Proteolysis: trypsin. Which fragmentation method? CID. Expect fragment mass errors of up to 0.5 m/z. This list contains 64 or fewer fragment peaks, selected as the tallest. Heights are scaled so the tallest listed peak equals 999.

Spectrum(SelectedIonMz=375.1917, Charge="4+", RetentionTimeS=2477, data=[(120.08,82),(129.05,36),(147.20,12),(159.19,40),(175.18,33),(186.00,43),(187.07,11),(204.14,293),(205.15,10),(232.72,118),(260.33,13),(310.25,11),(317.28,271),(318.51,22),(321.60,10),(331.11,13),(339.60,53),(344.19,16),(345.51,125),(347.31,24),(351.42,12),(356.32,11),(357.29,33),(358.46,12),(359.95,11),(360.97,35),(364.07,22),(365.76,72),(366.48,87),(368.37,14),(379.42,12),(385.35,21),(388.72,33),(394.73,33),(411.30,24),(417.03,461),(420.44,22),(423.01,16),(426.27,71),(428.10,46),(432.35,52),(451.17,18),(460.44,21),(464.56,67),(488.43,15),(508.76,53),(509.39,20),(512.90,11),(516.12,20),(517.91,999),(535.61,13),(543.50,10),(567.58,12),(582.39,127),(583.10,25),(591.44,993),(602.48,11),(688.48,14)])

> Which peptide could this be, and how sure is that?
1. DTHNPRPTDFLGK, firm, 99%

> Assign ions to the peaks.
120.08 is Imm-F | 159.19 is y3++ | 204.14 is y2 | 232.72 is y4++ | 317.28 is y3 | 345.51 is b9+++ | 460.44 is b8++ | 517.91 is b9++ | 582.39 is b10-H2O++ | 591.44 is b10++

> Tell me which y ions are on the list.
y2, y3 and y4.